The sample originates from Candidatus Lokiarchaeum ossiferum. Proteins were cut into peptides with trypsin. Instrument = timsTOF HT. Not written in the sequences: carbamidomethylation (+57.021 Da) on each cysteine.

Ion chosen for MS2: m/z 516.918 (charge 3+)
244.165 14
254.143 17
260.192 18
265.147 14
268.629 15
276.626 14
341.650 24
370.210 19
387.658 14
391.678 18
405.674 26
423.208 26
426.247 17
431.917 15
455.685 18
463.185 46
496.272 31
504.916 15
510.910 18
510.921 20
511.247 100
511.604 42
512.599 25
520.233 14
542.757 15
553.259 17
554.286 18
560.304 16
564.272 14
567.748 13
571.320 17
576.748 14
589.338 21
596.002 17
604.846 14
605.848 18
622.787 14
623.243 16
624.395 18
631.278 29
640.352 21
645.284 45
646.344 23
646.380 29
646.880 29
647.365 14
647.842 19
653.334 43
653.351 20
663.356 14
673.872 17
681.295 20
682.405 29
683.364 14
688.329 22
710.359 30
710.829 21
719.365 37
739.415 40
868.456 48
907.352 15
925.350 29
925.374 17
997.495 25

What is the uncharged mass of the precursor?
It comes to 1547.732 Da, via (m/z − 1.00728) × 3.

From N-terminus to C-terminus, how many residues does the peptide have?
The peptide is 12 residues long.

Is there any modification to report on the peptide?
No modifications to list.

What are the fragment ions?
511.25 is precursor-NH3³⁺, 868.46 is y7, 463.19 is b7²⁺, 645.28 is b10²⁺, 739.42 is y6, 710.36 is y11²⁺, 423.21 is b3, 405.67 is b6²⁺, 997.50 is y8, 681.30 is b5, 370.21 is y6²⁺, 624.40 is y5, 510.91 is precursor-H2O³⁺, 260.19 is y2, 925.37 is b7, 907.35 is b7-H2O, 276.63 is b4²⁺, 576.75 is b9²⁺, 567.75 is b9-H2O²⁺

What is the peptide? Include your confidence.
1. ERHEEEDINHLK (prob. 99%)

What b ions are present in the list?
b3, b4, b5, b6, b7, b9 and b10.

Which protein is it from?
Gfo/Idh/MocA family oxidoreductase (NEF87_003807, A0ABY6HVH4), residues 64 to 75.

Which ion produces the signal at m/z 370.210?
It is y6²⁺ at m/z 370.210: the last 6 residues (DINHLK), charge 2+.